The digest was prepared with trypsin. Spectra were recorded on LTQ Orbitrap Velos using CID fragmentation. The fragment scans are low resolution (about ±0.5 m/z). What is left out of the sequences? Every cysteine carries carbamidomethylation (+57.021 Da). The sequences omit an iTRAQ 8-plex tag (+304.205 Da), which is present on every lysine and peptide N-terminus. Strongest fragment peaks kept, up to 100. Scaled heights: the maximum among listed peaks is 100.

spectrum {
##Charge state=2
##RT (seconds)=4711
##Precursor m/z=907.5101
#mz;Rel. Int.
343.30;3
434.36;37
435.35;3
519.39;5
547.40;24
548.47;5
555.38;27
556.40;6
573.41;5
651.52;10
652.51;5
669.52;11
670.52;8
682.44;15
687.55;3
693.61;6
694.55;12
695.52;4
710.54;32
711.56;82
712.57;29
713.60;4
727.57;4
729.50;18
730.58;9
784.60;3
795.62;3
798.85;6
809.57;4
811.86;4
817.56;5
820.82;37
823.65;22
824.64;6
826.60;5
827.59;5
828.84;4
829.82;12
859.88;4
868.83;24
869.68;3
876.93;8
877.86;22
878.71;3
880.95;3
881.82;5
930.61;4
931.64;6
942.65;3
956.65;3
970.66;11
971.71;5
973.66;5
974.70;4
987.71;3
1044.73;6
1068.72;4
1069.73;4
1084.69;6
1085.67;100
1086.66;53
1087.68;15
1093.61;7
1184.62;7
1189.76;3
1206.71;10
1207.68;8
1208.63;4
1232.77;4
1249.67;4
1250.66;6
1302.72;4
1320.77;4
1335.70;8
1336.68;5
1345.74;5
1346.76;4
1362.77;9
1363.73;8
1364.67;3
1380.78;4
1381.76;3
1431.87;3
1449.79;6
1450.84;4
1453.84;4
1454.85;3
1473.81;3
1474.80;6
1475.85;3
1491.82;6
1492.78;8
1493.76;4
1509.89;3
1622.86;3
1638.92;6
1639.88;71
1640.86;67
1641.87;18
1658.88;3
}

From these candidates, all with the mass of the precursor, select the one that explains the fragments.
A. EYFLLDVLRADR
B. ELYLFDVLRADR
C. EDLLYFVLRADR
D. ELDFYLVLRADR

B, sequence ELYLFDVLRADR.

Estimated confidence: 0.99
Marked peaks:
y6 729.50
y11 1380.78
b1 434.36
b2 547.40
b3 710.54
b4 823.65
b5 970.66
b6 1085.67
b9 1453.84
b11 1639.88
b11^2+ 820.82
y3-18 343.30
y7-18 826.60
y8-18 973.66
y10-18 1249.67
y11-18 1362.77
a2 519.39
a3 682.44
a4 795.62
a5 942.65
b1 13C 435.35
b2 13C 548.47
y6 13C 730.58
b4 13C 824.64
b5 13C 971.71
y8-18 13C 974.70
b6 13C 1086.66
y11-18 13C 1363.73
y11 13C 1381.76
b9 13C 1454.85
b11 13C 1640.86